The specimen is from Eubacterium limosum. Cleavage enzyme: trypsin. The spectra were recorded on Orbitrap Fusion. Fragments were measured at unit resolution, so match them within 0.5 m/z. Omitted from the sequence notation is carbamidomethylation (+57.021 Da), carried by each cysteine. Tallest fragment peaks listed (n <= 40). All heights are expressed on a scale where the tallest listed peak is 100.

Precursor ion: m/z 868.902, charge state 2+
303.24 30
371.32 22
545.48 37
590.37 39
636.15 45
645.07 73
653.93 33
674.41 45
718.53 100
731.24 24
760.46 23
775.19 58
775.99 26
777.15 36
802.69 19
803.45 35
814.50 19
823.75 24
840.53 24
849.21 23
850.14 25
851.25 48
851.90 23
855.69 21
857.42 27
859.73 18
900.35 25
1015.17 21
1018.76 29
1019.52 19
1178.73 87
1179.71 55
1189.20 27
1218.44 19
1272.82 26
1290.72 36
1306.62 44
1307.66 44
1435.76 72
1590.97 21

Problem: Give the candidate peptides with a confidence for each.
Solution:
1. GMIEQCTNEEEIRK	0.99

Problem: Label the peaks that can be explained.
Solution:
y2+ +RK 303.24
y4+ +EI 545.48
y5+ +E 674.41
y6+ +E 803.45
y8+ +TN 1018.76
y9+ +C 1178.73
y10+ +Q 1306.62
y10++ 653.93
y11+ +E 1435.76
y11++ 718.53
y12++ +I 775.19
y13++ +M 840.53
b13+ 1590.97
precursor-H2O++ 859.73
y9+ isotope 1179.71
y10+ isotope 1307.66

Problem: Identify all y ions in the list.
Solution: y2, y4, y5, y6, y8, y9, y10, y11, y12 and y13.